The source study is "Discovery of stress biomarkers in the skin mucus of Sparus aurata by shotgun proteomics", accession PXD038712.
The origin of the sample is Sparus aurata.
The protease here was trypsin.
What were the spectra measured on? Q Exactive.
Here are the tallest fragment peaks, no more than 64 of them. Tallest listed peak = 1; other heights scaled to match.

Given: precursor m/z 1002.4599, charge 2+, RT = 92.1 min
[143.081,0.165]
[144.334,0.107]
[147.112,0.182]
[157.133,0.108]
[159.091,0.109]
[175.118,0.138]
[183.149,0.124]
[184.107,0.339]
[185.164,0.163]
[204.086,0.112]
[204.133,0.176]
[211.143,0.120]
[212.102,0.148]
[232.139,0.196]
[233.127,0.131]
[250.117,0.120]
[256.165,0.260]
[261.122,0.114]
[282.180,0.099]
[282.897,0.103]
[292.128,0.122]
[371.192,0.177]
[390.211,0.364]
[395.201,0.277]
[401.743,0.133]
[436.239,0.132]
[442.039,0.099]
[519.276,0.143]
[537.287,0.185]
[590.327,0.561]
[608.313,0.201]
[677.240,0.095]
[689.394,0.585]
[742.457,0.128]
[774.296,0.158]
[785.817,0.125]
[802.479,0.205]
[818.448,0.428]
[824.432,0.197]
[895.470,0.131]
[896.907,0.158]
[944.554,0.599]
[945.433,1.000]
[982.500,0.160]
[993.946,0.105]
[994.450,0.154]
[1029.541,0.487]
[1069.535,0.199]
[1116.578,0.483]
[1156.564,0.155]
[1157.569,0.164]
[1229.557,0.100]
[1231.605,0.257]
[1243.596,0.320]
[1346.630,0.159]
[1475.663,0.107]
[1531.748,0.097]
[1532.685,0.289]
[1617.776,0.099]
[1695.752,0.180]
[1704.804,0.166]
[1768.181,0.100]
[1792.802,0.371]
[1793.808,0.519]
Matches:
1) NPPYGEDDSPNPLNVYGR: secure
Mods: none | Error: +1.6 ppm | Intensity explained: 45% | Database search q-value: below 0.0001 | From protein: Methionine adenosyltransferase 2 subunit beta (MAT2B, A0A671TSU7) | Residues: 144-161 | Observed mass: 2002.905 Da | Order not fixed by the main ion series: P10-N11, P12-L13, N14-V15
Ion assignments: {"175.12": "y1", "232.14": "y2", "395.20": "y3", "608.31": "y5", "818.45": "y7", "1029.54": "y9", "1116.58": "y10", "1231.61": "y11", "1346.63": "y12", "1475.66": "y13", "1532.69": "y14", "1695.75": "y15", "1792.80": "y16", "896.91": "y16²⁺", "945.43": "y17²⁺", "212.10": "b2", "292.13": "b3-NH3", "184.11": "a2", "993.95": "parent-NH3²⁺", "677.24": "internal PYGEDD", "994.45": "parent-NH3²⁺ isotope", "1793.81": "y16 isotope"}